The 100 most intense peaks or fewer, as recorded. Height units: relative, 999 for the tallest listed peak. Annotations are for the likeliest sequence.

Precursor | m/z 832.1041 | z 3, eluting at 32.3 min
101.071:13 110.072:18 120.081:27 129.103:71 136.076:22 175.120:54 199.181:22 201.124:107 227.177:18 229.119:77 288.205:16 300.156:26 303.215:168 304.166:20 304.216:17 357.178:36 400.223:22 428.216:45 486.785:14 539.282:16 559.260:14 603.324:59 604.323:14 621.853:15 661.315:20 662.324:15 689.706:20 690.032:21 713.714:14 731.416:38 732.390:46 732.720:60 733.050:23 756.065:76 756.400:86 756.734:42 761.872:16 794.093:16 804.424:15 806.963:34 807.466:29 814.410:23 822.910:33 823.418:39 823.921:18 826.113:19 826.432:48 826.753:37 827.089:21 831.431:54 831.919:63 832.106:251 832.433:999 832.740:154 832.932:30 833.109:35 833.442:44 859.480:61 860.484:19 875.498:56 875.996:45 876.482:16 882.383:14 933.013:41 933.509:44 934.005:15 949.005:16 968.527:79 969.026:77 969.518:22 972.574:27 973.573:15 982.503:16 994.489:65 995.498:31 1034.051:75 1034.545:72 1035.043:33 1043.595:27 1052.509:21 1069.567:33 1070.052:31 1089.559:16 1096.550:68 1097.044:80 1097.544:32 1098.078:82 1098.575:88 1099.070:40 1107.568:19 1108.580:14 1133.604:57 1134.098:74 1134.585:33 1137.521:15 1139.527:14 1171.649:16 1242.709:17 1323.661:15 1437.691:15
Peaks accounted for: 101.071 = immonium Q | 110.072 = immonium H | 175.120 = y1 | 201.124 = a2 | 229.119 = b2 | 300.156 = b3 | 303.215 = y2 | 304.216 = y2 iso1 | 357.178 = b4 | 400.223 = a5 | 428.216 = b5 | 486.785 = y8^2+ | 559.260 = b6 | 603.324 = y5 | 604.323 = y5 iso1 | 621.853 = y11^2+ | 731.416 = y6 | 732.390 = y21^3+ | 732.720 = y21^3+ iso1 | 733.050 = y21^3+ iso2 | 756.065 = y22^3+ | 756.400 = y22^3+ iso1 | 756.734 = y22^3+ iso2 | 761.872 = b16^2+ | 806.963 = y15^2+ | 807.466 = y15^2+ iso1 | 826.113 = parent-H2O^3+ | 826.432 = parent-NH3^3+ | 832.106 = parent^3+ | 859.480 = y7 | 860.484 = y7 iso1 | 875.498 = y16^2+ | 875.996 = y16^2+ iso1 | 882.383 = b9 | 933.013 = y17^2+ | 933.509 = y17^2+ iso1 | 934.005 = y17^2+ iso2 | 968.527 = y18^2+ | 969.026 = y18^2+ iso1 | 972.574 = y8 | 973.573 = y8 iso1 | 1034.051 = y19^2+ | 1034.545 = y19^2+ iso1 | 1035.043 = y19^2+ iso2 | 1043.595 = y9 | 1069.567 = y20^2+ | 1089.559 = y21-NH3^2+ | 1096.550 = b22^2+ | 1097.044 = b22^2+ iso1 | 1097.544 = b22^2+ iso2 | 1098.078 = y21^2+ | 1098.575 = y21^2+ iso1 | 1099.070 = y21^2+ iso2 | 1133.604 = y22^2+ | 1134.098 = y22^2+ iso1 | 1139.527 = b12 | 1171.649 = y10 | 1242.709 = y11 | 1323.661 = b14
Top candidate: DLAGAMADHGISIAQAIQKGQDKR
Est. probability: 0.99
Could also be: none
Chemical formula: C104H176N34O35S
Calculated mass: 2493.2758 Da
Precursor mass error: +5.9 ppm
Explained intensity: 56%
Bonds covered: 18 of 23
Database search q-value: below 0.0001
Protein match: Homoserine dehydrogenase (hom, Q72DN9)
Organism: Nitratidesulfovibrio vulgaris

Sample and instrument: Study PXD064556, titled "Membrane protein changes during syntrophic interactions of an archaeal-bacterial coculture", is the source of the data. The study's record names Nitratidesulfovibrio vulgaris str. Hildenborough and Methanococcus maripaludis S2. Recorded for this sample: material: whole cells; medium: CCMA medium, anaerobic, 37 °C; time: stationary phase. Protease: trypsin. Note that the data were acquired on Orbitrap Exploris 480 with HCD fragmentation.